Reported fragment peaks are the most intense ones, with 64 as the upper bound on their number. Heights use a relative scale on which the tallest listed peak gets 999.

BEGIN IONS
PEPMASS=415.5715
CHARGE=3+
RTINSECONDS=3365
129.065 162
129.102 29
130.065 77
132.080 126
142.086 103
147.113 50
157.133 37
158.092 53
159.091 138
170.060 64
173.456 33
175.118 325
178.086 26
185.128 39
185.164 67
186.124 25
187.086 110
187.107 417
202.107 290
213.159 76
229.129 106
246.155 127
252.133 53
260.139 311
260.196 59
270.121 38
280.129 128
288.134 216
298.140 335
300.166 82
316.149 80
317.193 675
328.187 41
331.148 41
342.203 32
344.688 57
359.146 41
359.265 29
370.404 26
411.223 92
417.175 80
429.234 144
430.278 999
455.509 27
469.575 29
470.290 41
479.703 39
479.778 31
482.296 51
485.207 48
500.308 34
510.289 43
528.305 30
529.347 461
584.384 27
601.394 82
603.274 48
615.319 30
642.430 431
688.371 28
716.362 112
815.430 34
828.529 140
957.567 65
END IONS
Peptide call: TWEK[Carboxymethyl]LVLAAR - 0.75; another sequence or form - 0.25
Interpreted peaks: internal-LA-CO 157.133, y1-NH3 158.092, Imm-W 159.091, y1 175.118, internal-LA 185.128, internal-LV-CO 185.164, internal-LV 213.159, y2-NH3 229.129, y2 246.155, a2 260.139, b2-H2O 270.121, b2 288.134, internal-EK[Carboxymethyl]-H2O 298.140, y3-NH3 300.166, internal-EK[Carboxymethyl] 316.149, y3 317.193, internal-EK[Carboxymethyl]L-H2O 411.223, b3 417.175, internal-EK[Carboxymethyl]L 429.234, y4 430.278, y8-H2O²⁺ 470.290, internal-EK[Carboxymethyl]LV 528.305, y5 529.347, b4 603.274, y6 642.430, a5 688.371, b5 716.362, b6 815.430, y7 828.529, y8 957.567

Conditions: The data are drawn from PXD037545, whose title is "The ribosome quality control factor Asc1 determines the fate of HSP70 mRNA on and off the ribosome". Taxon: Saccharomyces cerevisiae. Experimental condition: strain: BY4741; material: cell lysate; genotype: Asc1-3xFLAG tagged; treatment: heat shock 42°C; time: 1 h; medium: YPD; extract: anti-FLAG immunoprecipitation. Protease: trypsin. Instrument | Orbitrap Fusion.